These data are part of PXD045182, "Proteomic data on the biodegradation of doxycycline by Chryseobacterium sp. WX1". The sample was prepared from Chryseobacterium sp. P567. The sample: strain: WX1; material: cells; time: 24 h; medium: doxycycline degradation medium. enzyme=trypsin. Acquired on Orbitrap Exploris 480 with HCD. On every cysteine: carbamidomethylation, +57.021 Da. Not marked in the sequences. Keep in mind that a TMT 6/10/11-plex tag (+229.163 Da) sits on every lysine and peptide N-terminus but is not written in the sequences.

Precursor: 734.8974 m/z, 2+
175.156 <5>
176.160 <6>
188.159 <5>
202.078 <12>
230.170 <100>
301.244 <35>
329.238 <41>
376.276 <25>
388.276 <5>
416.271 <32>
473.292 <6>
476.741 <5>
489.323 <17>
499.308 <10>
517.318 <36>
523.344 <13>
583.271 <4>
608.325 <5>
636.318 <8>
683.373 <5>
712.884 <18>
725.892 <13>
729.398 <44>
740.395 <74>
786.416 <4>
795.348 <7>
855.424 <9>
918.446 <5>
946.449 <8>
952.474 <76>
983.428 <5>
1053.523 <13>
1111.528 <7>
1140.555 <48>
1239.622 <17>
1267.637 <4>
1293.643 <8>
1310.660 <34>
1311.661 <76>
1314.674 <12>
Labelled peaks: 230.170 = whole tag; 301.244 = a1+; 329.238 = b1+; 376.276 = y1+; 388.276 = a2+; 416.271 = b2+; 476.741 = y6++; 489.323 = a3+; 499.308 = b3-H2O+; 517.318 = b3+; 523.344 = y2+; 683.373 = y3+; 725.892 = p-H2O++; 729.398 = b5+; 740.395 = y4+; 786.416 = b6+; 855.424 = y5+; 946.449 = b7+; 952.474 = y6+; 1053.523 = y7+; 1140.555 = y8+
Assignment: VSTPDGCFK
Probability: 0.99
Runners-up: -
Modified residues: only the fixed ones | Chemical formula: C59[13C]8H107N13[15N]2O19S | Calculated monoisotopic mass: 1467.7797 Da | Intensity explained: 72% | Observed mass: 1467.780 Da